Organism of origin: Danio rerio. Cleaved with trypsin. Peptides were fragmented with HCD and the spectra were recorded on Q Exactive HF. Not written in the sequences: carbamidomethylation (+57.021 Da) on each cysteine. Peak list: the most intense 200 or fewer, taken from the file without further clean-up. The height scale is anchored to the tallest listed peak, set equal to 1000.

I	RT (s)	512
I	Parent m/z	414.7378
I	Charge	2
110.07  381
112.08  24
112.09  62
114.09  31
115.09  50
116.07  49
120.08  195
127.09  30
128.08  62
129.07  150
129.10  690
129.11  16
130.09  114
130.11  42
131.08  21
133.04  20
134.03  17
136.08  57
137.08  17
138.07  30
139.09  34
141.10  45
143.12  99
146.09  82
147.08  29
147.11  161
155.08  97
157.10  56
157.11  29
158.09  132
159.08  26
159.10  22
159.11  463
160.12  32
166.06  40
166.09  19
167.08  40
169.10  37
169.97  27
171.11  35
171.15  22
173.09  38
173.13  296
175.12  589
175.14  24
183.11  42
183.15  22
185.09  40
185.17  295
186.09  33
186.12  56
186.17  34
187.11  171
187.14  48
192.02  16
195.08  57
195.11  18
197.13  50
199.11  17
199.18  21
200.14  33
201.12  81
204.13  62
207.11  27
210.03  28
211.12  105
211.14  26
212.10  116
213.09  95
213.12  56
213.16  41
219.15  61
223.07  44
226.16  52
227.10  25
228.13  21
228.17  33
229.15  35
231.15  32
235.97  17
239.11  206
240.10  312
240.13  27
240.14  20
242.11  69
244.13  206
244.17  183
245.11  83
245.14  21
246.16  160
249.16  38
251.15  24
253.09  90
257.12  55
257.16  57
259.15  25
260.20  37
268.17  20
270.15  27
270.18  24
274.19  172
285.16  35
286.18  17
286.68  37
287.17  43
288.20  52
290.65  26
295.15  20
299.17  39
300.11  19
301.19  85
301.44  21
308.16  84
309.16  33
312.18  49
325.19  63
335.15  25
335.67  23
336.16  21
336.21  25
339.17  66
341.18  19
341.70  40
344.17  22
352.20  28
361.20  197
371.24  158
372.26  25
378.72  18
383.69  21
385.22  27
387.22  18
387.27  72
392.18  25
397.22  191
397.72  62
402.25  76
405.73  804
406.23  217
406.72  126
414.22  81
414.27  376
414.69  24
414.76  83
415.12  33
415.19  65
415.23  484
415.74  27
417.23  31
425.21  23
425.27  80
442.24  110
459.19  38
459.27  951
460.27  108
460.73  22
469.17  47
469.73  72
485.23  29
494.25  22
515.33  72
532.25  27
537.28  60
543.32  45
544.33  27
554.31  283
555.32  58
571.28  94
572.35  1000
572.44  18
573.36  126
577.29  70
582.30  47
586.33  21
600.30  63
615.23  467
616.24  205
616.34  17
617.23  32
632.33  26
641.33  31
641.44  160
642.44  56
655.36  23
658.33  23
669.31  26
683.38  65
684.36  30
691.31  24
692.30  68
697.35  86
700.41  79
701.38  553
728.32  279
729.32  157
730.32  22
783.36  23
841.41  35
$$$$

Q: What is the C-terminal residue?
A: R, arginine.

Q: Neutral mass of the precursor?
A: It is 827.461 Da, since (m/z − 1.00728) × 2 gives that value.

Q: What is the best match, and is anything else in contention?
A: QQIGQVR [almost certain]

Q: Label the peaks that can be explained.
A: 112.09 [imm(R-NH3)]; 157.11 [y1-H2O+]; 158.09 [y1-NH3+]; 159.10 [y1-NH3+ isotope]; 175.12 [y1+]; 239.11 [b2-H2O+]; 240.10 [b2-NH3+]; 257.12 [b2+]; 257.16 [y2-NH3+]; 274.19 [y2+]; 285.16 [int(GQV)]; 286.68 [y5++]; 299.17 [int(QIG)]; 352.20 [b3-H2O+]; 385.22 [y3-NH3+]; 402.25 [y3+]; 405.73 [parent-H2O++]; 406.23 [parent-H2O++ isotope]; 442.24 [y4-NH3+]; 459.27 [y4+]; 460.27 [y4+ isotope]; 537.28 [b5-H2O+]; 555.32 [y5-NH3+]; 572.35 [y5+]; 573.36 [y5+ isotope]; 683.38 [y6-NH3+]; 700.41 [y6+]

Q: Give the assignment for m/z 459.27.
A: The annotation at m/z 459.27 is y4+, which stands for the last 4 residues (GQVR), charge 1+.